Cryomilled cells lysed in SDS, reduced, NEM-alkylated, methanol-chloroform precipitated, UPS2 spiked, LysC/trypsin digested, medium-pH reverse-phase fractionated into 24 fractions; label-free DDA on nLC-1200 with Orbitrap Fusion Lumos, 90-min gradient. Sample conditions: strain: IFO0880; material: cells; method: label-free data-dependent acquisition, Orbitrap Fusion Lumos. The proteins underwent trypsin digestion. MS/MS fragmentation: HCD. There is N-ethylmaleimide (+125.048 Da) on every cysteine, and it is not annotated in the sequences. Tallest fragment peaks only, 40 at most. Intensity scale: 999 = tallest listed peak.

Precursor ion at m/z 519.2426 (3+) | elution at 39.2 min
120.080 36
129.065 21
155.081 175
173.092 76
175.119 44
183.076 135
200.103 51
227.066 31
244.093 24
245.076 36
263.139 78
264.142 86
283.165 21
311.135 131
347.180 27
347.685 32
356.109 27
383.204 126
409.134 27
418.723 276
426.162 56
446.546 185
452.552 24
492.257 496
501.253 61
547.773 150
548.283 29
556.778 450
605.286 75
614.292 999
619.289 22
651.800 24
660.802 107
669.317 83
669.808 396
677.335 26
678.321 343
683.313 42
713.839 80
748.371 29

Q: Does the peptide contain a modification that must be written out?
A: No modification to report.

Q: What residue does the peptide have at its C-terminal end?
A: It is arginine (R).

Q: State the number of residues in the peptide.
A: 13 residues in total.

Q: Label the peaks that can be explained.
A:
120.080 F immonium
173.092 a2
175.119 y1
183.076 b2-H2O
200.103 int. AQ
227.066 int. DE-H2O
244.093 int. QD
245.076 int. DE
283.165 y4++
311.135 b3-H2O
347.685 y5++
383.204 y6++
418.723 y7++
426.162 b4-H2O
452.552 y11+++
492.257 y8++
547.773 y9-H2O++
556.778 y9++
605.286 y10-H2O++
614.292 y10++
669.317 y11-H2O++
669.808 y11-NH3++
677.335 y5-NH3
678.321 y11++
713.839 y12++
748.371 y6-NH3

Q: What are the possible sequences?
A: EAQDEFAAESFRR (99%)